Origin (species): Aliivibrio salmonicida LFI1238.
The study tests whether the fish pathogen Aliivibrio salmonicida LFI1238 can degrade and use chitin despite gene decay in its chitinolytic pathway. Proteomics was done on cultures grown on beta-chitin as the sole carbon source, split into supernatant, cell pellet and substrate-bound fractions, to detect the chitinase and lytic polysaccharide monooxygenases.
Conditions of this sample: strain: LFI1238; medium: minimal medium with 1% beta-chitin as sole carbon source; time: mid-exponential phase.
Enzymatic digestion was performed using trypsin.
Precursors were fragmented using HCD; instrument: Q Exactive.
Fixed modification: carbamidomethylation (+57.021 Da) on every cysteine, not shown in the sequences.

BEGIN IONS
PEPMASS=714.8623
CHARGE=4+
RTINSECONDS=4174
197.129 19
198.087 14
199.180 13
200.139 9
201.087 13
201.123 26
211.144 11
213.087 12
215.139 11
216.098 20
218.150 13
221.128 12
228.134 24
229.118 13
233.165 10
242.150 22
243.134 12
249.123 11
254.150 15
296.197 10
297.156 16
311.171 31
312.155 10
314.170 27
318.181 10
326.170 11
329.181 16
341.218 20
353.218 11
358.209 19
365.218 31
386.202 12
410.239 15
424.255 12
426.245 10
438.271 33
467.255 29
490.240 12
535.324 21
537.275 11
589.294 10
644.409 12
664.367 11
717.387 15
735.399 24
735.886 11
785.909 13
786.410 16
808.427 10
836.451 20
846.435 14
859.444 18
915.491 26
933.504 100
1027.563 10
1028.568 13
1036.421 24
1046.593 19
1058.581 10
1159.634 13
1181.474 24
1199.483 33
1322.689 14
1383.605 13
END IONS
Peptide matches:
#1 AGSGIGFTDDDYIAVGASILPTAEGIFAK	0.90
PTMs: none; Intensity explained: 57%; Bond coverage: 13 of 28; Source protein: Alanine dehydrogenase (aladh, B6ENN0); Stretches of unproven order: A1-S3, G4-I5, G6-D11, I13-A14, V15-I19, G25-I26, A28-K29
Explained peaks: 198.087 b3-H2O, 200.139 y2-H2O, 201.087 AE internal, 201.123 y2-NH3, 211.144 LP internal, 216.098 b3, 218.150 y2, 221.128 FT-CO internal, 228.134 GIG internal, 249.123 FT internal, 318.181 IGF internal, 329.181 GASI internal, 341.218 IAVG internal, 358.209 a5, 365.218 y3, 386.202 b5, 467.255 y9 2+, 535.324 y5, 664.367 y6, 717.387 y7-H2O, 735.399 y7, 836.451 y8, 915.491 y9-H2O, 933.504 y9, 1028.568 y10-H2O, 1036.421 b11, 1046.593 y10, 1181.474 b12-H2O, 1199.483 b12, 1383.605 b14